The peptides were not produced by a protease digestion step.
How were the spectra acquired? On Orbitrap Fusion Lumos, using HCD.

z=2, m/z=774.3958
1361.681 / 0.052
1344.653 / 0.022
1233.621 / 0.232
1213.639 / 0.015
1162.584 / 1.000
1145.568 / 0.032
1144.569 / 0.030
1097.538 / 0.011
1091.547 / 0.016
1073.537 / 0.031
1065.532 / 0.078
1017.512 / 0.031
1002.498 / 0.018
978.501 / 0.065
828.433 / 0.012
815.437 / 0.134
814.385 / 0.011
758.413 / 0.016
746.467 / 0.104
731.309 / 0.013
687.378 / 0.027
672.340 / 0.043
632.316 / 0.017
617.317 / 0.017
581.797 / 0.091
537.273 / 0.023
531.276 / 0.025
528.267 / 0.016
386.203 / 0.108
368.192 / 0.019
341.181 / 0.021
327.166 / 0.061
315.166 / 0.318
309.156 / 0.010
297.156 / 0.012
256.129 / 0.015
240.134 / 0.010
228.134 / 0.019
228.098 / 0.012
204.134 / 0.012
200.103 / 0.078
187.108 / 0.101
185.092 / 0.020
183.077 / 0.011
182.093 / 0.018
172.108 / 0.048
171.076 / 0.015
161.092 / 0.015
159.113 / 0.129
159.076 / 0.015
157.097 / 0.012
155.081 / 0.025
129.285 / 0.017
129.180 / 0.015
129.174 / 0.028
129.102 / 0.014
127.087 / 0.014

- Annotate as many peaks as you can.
  161.09	y2
531.28	y6
687.38	y7
758.41	y8
815.44	y9
978.50	y10
1065.53	y11
1162.58	y12
581.80	y12^2+
1233.62	y13
617.32	y13^2+
1361.68	y14
187.11	b2
315.17	b3
386.20	b4
1017.51	b10
1213.64	b12
1144.57	y12-18
1145.57	y12-17
1344.65	y14-17
672.34	y14-18^2+
297.16	b3-18
368.19	b4-18
1097.54	b11-17
159.11	a2
157.10	internal PS-28
159.08	internal SA
172.11	internal QA-28
185.09	internal PS
200.10	internal QA
228.13	internal VQ
256.13	internal APS
632.32	internal PSYGAR

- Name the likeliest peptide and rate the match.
  SVQAPSYGARPVSSAA
P(correct): 99%
Could also be: none

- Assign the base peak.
  mz=1162.584; ion=y12; description=the last 12 residues (PSYGARPVSSAA), charge 1+

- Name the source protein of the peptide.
  Keratin, type I cytoskeletal 18 (KRT18, P05783), residues 18 to 33.

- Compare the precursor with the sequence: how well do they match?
  By calculation the m/z is 774.3943, which means an error of +2.0 ppm.